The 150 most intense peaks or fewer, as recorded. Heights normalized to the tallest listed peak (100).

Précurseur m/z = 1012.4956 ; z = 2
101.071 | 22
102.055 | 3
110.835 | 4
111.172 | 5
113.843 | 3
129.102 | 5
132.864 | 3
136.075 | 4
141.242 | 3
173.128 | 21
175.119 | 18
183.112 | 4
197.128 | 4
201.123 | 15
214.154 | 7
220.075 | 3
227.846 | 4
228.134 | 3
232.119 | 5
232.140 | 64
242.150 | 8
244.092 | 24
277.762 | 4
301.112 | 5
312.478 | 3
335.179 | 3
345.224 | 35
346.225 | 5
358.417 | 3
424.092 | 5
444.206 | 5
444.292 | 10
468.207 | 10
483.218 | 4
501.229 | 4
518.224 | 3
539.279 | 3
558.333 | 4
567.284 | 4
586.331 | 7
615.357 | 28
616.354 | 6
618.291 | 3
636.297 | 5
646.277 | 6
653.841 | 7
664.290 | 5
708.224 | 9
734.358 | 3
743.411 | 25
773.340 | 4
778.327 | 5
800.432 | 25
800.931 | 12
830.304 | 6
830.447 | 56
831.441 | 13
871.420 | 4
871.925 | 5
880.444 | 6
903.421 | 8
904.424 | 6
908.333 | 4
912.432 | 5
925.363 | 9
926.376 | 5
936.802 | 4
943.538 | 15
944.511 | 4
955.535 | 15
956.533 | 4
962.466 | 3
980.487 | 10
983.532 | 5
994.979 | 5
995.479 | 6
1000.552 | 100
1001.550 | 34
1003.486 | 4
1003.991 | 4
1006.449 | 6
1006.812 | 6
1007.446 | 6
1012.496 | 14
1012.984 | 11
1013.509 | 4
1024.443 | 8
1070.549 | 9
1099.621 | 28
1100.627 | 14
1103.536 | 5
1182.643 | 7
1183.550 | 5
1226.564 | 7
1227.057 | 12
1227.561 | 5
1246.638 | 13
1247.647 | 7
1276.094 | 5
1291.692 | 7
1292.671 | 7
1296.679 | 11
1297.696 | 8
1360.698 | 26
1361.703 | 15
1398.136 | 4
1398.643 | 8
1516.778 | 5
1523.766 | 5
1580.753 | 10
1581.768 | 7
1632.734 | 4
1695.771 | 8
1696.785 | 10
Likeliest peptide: SLQDGYNM[Oxidation]VGLSQGNVIGR [99%]
Modified residues: oxidation on M8; Elemental formula: C84H138N26O30S; Calculated monoisotopic mass: 2022.9793 Da; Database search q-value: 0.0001; Protein: Palmitoyl-protein thioesterase 1 (AXG93_3756s1080, A0A176VGU9); Precursor neutral mass: 2022.977 Da
Fragment assignments:
mz,ion
1000.552,y10
232.140,y2
830.447,y8
345.224,y3
1001.550,y10 isotope
1099.621,y11
615.357,y6
1360.698,y13
743.411,y7
244.092,internal QD
101.071,imm. Q
173.128,a2
175.119,y1
201.123,b2
943.538,y9
1361.703,y13 isotope
1012.496,parent 2+
1100.627,y11 isotope
1246.638,y12
444.292,y4
925.363,b8
903.421,y17-H2O 2+
242.150,internal LQ
1024.443,b9
214.154,internal LQ-CO
1247.647,y12 isotope
646.277,b6-H2O
636.297,a6
444.206,b4
778.327,b7
1516.778,y15-CH4SO
664.290,b6
983.532,y10-NH3
301.112,internal QDG
346.225,y3 isotope
912.432,y17 2+
1523.766,y14
558.333,y5
136.075,imm. Y
908.333,b8-NH3
1003.991,parent-H2O 2+ isotope
501.229,b5
1003.486,parent-H2O 2+
483.218,b5-H2O
183.112,b2-H2O

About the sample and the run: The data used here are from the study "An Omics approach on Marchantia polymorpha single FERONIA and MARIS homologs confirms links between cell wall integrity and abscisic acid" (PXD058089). The biological material was derived from Marchantia polymorpha. Experimental condition: run type: fraction series; material: thallus with rhizoids; pooled conditions: Tak-1, Tak-2, Mpfer-1, Mpmri-1; extract: strong cation exchange fractionation; fraction: SCX fraction 5. For digestion, trypsin was used. How were the spectra acquired? On Q Exactive Plus, using HCD.